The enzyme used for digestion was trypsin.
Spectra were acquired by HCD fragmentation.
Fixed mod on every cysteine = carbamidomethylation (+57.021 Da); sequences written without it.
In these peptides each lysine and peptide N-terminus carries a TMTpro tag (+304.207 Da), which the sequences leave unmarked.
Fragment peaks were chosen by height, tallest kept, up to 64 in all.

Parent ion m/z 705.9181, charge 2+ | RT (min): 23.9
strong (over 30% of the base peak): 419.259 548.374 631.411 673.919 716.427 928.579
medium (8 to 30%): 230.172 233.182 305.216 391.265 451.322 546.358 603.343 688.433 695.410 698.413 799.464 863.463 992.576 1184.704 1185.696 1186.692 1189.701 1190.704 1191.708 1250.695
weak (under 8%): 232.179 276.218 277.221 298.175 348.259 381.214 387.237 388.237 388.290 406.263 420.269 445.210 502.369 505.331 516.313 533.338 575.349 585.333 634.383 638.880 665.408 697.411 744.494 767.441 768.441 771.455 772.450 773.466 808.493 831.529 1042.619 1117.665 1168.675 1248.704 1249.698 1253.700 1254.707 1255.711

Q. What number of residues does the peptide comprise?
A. It has 7 residues.

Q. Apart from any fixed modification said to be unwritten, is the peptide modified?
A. Yes. Modification entry: oxidation on M5.

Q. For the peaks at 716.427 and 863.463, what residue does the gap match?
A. The interval measures 147.036 and matches methionine (M) with oxidation, residue mass 147.035.

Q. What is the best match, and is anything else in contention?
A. {"NPSLM[+15.9949]PK": 0.99}

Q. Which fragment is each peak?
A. [(548.374, "y2"), (419.259, "b1"), (673.919, "prec-CH4SO++"), (928.579, "y6-CH4SO"), (716.427, "b4"), (631.411, "y3-CH4SO"), (799.464, "b5-CH4SO"), (391.265, "a1"), (603.343, "b3"), (688.433, "a4"), (992.576, "y6"), (305.216, "tag ion"), (863.463, "b5"), (451.322, "y1"), (695.410, "y3"), (698.413, "b4-H2O"), (744.494, "y4-CH4SO"), (575.349, "a3"), (445.210, "internal PSLM[+15.9949]"), (831.529, "y5-CH4SO"), (516.313, "b2"), (585.333, "b3-H2O"), (298.175, "internal PSL"), (808.493, "y4"), (697.411, "prec-NH3++")]

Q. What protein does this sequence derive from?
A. FACT complex subunit SPT16 (SUPT16H, Q9Y5B9), residues 514 to 520.

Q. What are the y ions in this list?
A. y1, y2, y3, y4 and y6.